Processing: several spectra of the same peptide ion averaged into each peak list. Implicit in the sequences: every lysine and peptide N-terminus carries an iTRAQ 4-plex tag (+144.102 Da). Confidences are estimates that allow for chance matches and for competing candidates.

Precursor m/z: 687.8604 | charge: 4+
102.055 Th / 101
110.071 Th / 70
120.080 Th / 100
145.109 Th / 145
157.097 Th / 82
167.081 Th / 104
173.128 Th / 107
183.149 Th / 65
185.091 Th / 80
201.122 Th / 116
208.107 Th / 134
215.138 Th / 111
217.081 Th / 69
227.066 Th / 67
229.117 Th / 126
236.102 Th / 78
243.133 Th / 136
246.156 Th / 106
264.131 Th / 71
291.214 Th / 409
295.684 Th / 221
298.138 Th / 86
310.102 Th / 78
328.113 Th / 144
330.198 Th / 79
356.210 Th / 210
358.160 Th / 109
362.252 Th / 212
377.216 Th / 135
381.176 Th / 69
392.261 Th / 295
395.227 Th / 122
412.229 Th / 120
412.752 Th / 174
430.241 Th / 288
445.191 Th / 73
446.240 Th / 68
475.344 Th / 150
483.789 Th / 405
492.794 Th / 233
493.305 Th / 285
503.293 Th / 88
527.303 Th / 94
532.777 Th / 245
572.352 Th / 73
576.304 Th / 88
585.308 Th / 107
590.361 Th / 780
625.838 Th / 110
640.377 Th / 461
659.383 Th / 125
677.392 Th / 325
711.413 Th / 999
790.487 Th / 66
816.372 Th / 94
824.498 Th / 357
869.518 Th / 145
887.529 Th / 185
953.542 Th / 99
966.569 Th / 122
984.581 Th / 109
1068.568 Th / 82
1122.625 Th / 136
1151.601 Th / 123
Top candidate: TPSPLALEDT[+79.9663]VELSSPPLSPTTK (confidence 55%); TPSPLALEDTVELS[+79.9663]SPPLSPTTK (confidence 20%); TPSPLALEDTVELSS[+79.9663]PPLSPTTK (confidence 15%)
Protein match: Lymphocyte-specific protein 1 (Lsp1, P19973)
Location: 166-188
Taxon: Mus musculus
Fragment assignments for the leading candidate:
102.055 Th / 101 = imm E
110.071 Th / 70 = ?
120.080 Th / 100 = ?
145.109 Th / 145 = whole tag
157.097 Th / 82 = int PS-CO
167.081 Th / 104 = int PS-H2O
173.128 Th / 107 = int LS-CO
183.149 Th / 65 = ?
185.091 Th / 80 = int PS
201.122 Th / 116 = int LS
208.107 Th / 134 = ?
215.138 Th / 111 = int LE-CO
217.081 Th / 69 = ?
227.066 Th / 67 = ?
229.117 Th / 126 = int VE
236.102 Th / 78 = ?
243.133 Th / 136 = int LE
246.156 Th / 106 = b1
264.131 Th / 71 = ?
291.214 Th / 409 = y1
295.684 Th / 221 = y4²⁺
298.138 Th / 86 = ?
310.102 Th / 78 = ?
328.113 Th / 144 = ?
330.198 Th / 79 = y5-H2O²⁺
356.210 Th / 210 = ?
358.160 Th / 109 = int LED
362.252 Th / 212 = ?
377.216 Th / 135 = ?
381.176 Th / 69 = ?
392.261 Th / 295 = y2
395.227 Th / 122 = int PSPL
412.229 Th / 120 = b3-H2O
412.752 Th / 174 = ?
430.241 Th / 288 = b3
445.191 Th / 73 = ?
446.240 Th / 68 = ?
475.344 Th / 150 = ?
483.789 Th / 405 = y8-H2O²⁺
492.794 Th / 233 = y8²⁺
493.305 Th / 285 = y3
503.293 Th / 88 = ?
527.303 Th / 94 = ?
532.777 Th / 245 = ?
572.352 Th / 73 = y4-H2O
576.304 Th / 88 = ?
585.308 Th / 107 = ?
590.361 Th / 780 = y4
625.838 Th / 110 = ?
640.377 Th / 461 = b5
659.383 Th / 125 = y5-H2O
677.392 Th / 325 = y5
711.413 Th / 999 = b6
790.487 Th / 66 = ?
816.372 Th / 94 = ?
824.498 Th / 357 = b7
869.518 Th / 145 = y7-H2O
887.529 Th / 185 = y7
953.542 Th / 99 = b8
966.569 Th / 122 = y8-H2O
984.581 Th / 109 = y8
1068.568 Th / 82 = b9
1122.625 Th / 136 = ?
1151.601 Th / 123 = b10-H3PO4

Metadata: Species sampled: Mus musculus. Fragment ions were generated by HCD.